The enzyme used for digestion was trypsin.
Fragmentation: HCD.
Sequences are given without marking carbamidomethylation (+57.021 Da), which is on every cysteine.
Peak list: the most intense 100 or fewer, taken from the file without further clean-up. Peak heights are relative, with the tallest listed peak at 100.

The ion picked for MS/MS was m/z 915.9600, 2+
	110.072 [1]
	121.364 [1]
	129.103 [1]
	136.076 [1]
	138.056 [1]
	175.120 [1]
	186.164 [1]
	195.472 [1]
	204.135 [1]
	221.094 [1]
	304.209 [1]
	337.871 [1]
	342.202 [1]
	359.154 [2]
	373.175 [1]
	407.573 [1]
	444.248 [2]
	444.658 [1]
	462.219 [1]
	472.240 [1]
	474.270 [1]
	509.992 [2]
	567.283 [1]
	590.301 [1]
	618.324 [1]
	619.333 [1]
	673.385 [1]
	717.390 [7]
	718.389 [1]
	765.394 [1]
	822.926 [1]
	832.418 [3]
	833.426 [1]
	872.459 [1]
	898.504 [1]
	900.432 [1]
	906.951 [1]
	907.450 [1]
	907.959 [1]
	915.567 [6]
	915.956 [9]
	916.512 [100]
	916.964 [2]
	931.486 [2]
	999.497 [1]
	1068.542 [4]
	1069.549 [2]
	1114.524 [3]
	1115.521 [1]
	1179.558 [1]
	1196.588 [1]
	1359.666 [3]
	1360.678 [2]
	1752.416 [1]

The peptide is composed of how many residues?
16 amino acid residues.

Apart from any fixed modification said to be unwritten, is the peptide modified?
No, there is none to report.

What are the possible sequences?
VSDGIYQHVDVREEGK [90%]

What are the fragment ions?
110.072 → H immonium
129.103 → y_1-H2O
136.076 → Y immonium
204.135 → y_2
359.154 → b_4
373.175 → internal SDGI
444.248 → a_5
462.219 → y_4
472.240 → b_5
590.301 → y_10-NH3++
618.324 → y_5
619.333 → y_5 iso1
717.390 → y_6
718.389 → y_6 iso1
765.394 → y_13++
832.418 → y_7
833.426 → y_7 iso1
900.432 → b_8
906.951 → prec-H2O++
907.450 → prec-H2O++ iso1
907.959 → prec-H2O++ iso2
915.956 → prec++
931.486 → y_8
999.497 → b_9
1068.542 → y_9
1069.549 → y_9 iso1
1114.524 → b_10
1115.521 → b_10 iso1
1179.558 → y_10-NH3
1196.588 → y_10
1359.666 → y_11
1360.678 → y_11 iso1

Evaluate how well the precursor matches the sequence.
Referenced to the computed m/z of 915.9527, the error is +8.0 ppm.

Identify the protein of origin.
Transcription elongation factor SPT6 (SUPT6H, Q7KZ85), residues 1373 to 1388.